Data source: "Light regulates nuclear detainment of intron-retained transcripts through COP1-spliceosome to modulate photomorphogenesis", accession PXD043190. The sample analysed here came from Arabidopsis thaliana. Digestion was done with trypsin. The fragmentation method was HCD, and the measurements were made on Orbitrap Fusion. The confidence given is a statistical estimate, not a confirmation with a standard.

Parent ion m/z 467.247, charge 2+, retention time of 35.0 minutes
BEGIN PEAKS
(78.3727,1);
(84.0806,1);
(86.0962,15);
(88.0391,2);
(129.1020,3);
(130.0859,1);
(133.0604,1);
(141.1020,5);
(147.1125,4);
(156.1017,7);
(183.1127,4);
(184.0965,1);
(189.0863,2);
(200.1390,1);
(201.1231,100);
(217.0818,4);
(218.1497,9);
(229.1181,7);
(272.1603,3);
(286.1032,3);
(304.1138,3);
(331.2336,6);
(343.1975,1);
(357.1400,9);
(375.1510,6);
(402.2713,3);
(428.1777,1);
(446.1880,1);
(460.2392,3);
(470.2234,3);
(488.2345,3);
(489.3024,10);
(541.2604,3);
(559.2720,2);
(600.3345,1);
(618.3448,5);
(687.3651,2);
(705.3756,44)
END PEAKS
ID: DISESALAK, 99%
Modifications: none
Intensity explained: 84%
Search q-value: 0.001
Neutral mass: 932.479 Da
Termini: one end was not made by the enzyme
Residues whose order the peaks leave open: D1-I2
Peak annotations:
immonium K-NH3	84.0806
immonium L/I	86.0962
a1	88.0391
y1-H2O	129.1020
y1-NH3	130.0859
y1	147.1125
internal SE-CO	189.0863
y2-H2O	200.1390
a2	201.1231
internal SE	217.0818
y2	218.1497
b2	229.1181
internal SAL	272.1603
internal SES-H2O	286.1032
internal SES	304.1138
y3	331.2336
internal SALA	343.1975
internal SESA	375.1510
y4	402.2713
y5	489.3024
y6-H2O	600.3345
y6	618.3448
y7-H2O	687.3651
y7	705.3756